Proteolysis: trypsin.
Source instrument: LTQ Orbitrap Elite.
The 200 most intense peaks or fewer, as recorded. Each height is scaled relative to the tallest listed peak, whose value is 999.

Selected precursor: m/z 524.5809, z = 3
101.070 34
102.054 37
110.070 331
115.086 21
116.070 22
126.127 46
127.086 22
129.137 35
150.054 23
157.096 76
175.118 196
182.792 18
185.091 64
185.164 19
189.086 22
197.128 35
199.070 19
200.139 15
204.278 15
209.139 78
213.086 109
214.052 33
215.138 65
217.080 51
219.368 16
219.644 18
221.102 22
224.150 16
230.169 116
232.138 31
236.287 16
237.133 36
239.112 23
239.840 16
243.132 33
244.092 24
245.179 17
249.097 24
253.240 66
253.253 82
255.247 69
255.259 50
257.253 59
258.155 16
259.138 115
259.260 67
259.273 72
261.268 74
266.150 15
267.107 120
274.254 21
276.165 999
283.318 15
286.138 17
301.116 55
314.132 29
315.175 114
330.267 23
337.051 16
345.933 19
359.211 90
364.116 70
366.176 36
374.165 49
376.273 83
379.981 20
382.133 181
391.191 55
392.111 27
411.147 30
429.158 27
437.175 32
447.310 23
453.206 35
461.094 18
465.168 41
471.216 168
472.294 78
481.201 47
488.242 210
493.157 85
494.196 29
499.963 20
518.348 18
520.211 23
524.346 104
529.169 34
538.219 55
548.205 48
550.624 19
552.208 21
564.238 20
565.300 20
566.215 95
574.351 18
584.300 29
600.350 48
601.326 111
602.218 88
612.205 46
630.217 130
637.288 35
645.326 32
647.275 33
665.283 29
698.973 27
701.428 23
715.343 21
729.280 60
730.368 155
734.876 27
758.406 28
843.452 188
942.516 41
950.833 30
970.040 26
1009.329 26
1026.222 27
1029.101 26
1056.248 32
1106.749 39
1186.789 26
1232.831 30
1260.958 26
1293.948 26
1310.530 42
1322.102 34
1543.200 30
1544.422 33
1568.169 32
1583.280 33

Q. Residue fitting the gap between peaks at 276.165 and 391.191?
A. The spacing of 115.026 matches aspartate (D), whose residue mass is 115.027.

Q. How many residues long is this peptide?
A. Peptide length = 13 residues.

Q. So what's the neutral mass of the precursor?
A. Evaluating 3 × (m/z − 1.00728) gives 1570.721 Da.

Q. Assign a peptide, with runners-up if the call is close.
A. TM[+15.9949]DEHVIELPDTR (prob. 0.98)

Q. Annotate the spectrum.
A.
mz,ion
276.165,y2
110.070,imm. H
488.242,y4
175.118,y1
843.452,y7
382.133,DEH internal
471.216,y4-NH3
730.368,y6
630.217,b5
267.107,EH internal
259.138,y2-NH3
601.326,y5
213.086,PD internal
566.215,b5-CH4SO
602.218,a5
493.157,b4
209.139,HV-CO internal
364.116,b3
215.138,IE-CO internal
185.091,b2-CH4SO
729.280,b6
391.191,y3
217.080,DT internal
374.165,y3-NH3
481.201,DEHV internal
612.205,b5-H2O
126.127,tag reporter
942.516,y8
102.054,imm. E
237.133,HV internal
366.176,EHV internal
129.137,tag reporter
529.169,M[+15.9949]DEH internal
243.132,IE internal
665.283,b6-CH4SO
584.300,y5-NH3
314.132,PDT internal
429.158,b4-CH4SO
392.111,M[+15.9949]DE internal
249.097,EH-H2O internal
239.112,EH-CO internal
189.086,DT-CO internal
199.070,DT-H2O internal
258.155,y2-H2O

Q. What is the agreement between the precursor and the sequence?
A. theoretical_mz=524.5839; error=-5.6 ppm.